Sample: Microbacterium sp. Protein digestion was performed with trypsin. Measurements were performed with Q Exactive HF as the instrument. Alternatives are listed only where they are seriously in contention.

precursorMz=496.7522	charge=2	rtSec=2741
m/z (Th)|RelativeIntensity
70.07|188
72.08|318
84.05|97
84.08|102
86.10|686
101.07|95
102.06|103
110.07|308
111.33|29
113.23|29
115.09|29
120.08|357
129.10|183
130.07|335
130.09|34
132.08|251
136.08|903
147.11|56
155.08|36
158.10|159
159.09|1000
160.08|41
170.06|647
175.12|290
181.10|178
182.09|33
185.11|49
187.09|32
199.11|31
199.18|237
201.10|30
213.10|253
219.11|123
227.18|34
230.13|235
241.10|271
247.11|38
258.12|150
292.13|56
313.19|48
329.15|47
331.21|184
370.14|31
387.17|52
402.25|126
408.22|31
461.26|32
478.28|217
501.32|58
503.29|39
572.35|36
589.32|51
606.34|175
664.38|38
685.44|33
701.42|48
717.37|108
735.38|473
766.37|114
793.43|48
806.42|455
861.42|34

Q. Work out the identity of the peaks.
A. 175.12 (y1); 331.21 (y3); 478.28 (y4); 606.34 (y5); 735.38 (y6); 806.42 (y7); 258.12 (b2); 387.17 (b3); 461.26 (y4-NH3); 589.32 (y5-NH3); 717.37 (y6-H2O); 230.13 (a2); 329.15 (internal AEQ); 72.08 (imm V); 84.05 (imm E-H2O); 101.07 (imm Q); 102.06 (imm E); 120.08 (imm F); 159.09 (imm W)

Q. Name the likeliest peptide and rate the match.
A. WAEQFGVR
Posterior probability: 0.99